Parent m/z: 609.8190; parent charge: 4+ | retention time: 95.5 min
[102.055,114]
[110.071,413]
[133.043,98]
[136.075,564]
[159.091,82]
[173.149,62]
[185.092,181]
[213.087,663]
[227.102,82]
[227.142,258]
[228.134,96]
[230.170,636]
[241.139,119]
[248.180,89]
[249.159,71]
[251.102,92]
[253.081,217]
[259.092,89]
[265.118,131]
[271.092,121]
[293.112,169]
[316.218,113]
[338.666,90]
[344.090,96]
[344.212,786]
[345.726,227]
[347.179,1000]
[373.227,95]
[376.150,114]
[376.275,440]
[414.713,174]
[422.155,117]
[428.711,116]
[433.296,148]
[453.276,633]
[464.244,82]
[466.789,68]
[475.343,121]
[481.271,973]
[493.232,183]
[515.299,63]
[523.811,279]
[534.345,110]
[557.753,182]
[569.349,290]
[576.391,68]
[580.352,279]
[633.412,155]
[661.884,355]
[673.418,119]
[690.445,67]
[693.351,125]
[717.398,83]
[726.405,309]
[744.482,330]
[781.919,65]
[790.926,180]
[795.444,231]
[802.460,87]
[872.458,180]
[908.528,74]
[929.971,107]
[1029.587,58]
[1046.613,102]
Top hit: [TMT6plex]-NHPDYEEYINLEGTRK[TMT6plex] - 0.99
Mods: a TMT 6/10/11-plex tag on the N-terminus and a TMT 6/10/11-plex tag on K16
Monoisotopic mass: 2435.2487 Da
Mass error: -0.7 ppm
Share of listed intensity explained: 78%
Protein match: Rho GTPase-activating protein 5 (Arhgap5, P97393)
Position in protein: 299-314
Protein's organism: Mus musculus
Observed mass: 2435.247 Da
Residues the ladder does not order: L11-E12, G13-R15
Annotation:
- immonium E, 102.055
- immonium H, 110.071
- immonium Y, 136.075
- int(PD-28), 185.092
- int(PD), 213.087
- int(IN), 228.134
- tag ion, 230.170
- b2(2+), 241.139
- int(EE), 259.092
- int(YE-28), 265.118
- int(YE), 293.112
- a1, 316.218
- b4-17(2+), 338.666
- b1, 344.212
- y4(2+), 345.726
- b4(2+), 347.179
- int(PDY), 376.150
- y1, 376.275
- int(YEE), 422.155
- b5(2+), 428.711
- a2, 453.276
- b2-17, 464.244
- y6(2+), 466.789
- b2, 481.271
- b6(2+), 493.232
- y7-17(2+), 515.299
- y7(2+), 523.811
- b7(2+), 557.753
- y8(2+), 580.352
- y9(2+), 661.884
- y4-17, 673.418
- y4, 690.445
- b4, 693.351
- y10-18(2+), 717.398
- y10(2+), 726.405
- y11-18(2+), 781.919
- y11(2+), 790.926
- y5-17, 802.460
- y12(2+), 872.458
- y13(2+), 929.971
- y7-17, 1029.587
- y7, 1046.613

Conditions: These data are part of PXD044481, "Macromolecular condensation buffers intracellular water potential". The specimen is from Mus musculus. Sample details: material: primary lung fibroblasts; tmt channels: control, hypoosmotic, hyperosmotic, low temperature, high temperature (duplicates) mixed in one run. Peptides were generated by digestion with trypsin. MS/MS on Q Exactive, fragmentation by HCD.